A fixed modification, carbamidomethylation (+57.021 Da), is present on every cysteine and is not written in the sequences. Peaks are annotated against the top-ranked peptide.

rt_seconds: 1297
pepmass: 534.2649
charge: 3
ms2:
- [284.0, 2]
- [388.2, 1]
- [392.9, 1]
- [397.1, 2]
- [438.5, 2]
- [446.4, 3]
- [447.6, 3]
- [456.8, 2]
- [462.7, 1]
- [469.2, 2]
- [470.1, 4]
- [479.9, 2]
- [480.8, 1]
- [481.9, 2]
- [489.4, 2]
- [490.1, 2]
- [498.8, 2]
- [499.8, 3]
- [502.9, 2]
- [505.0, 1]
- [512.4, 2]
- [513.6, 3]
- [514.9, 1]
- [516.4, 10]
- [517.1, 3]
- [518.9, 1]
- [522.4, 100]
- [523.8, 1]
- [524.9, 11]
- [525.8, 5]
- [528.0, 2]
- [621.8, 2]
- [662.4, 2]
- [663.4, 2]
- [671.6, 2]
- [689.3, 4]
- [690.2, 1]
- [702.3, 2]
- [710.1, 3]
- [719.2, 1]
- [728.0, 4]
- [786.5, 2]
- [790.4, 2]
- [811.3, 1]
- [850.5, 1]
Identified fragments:
  522.4 b5
  728.0 b14^2+
  689.3 y6
  710.1 b7
  662.4 b13-H2O^2+
  790.4 y7
  690.2 y6 iso1
Peptide candidates:
1. HPAESTSTTNESVLK [0.99]
Chemical formula: C66H109N19O27; Error: -0.7 ppm; Share of listed intensity explained: 56%; Backbone bonds with an ion: 5 of 14; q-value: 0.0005; Order not shown by the fragments: H1-S5, T6-S7, N10-L14

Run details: Enzymatic digestion was performed using trypsin. Fragmentation = CID. Fragment tolerance: 0.5 m/z.